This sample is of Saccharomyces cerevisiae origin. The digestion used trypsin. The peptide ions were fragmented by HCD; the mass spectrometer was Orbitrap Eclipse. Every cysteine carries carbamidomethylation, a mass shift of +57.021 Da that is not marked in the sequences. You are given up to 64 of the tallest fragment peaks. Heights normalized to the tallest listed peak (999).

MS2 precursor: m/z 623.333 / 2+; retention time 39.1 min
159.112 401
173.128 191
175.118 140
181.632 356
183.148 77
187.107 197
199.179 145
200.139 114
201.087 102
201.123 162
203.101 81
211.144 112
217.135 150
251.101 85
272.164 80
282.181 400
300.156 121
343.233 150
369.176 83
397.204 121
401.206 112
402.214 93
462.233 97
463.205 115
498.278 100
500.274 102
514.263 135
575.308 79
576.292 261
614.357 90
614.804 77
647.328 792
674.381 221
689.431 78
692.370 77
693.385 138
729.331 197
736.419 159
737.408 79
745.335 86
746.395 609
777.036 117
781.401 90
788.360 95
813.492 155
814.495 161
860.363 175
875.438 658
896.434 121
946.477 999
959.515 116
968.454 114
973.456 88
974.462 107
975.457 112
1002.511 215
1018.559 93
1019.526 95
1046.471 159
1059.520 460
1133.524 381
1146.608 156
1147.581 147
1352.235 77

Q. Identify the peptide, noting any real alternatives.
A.
  VSIAEVAICGAR: 99%

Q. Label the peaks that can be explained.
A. y9 (946.48) | y6 (647.33) | y8 (875.44) | y7 (746.40) | a2 (159.11) | b3-H2O (282.18) | y5 (576.29) | b2 (187.11) | int SI-CO (173.13) | int SI (201.12) | y1 (175.12) | int AEV (300.16) | y4 (463.21) | b5 (500.27) | int AE (201.09)

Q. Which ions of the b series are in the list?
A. b2 and b5.

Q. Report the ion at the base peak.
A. The ion y9 gives the peak at m/z 946.477; it corresponds to the last 9 residues (AEVAICGAR), charge 1+.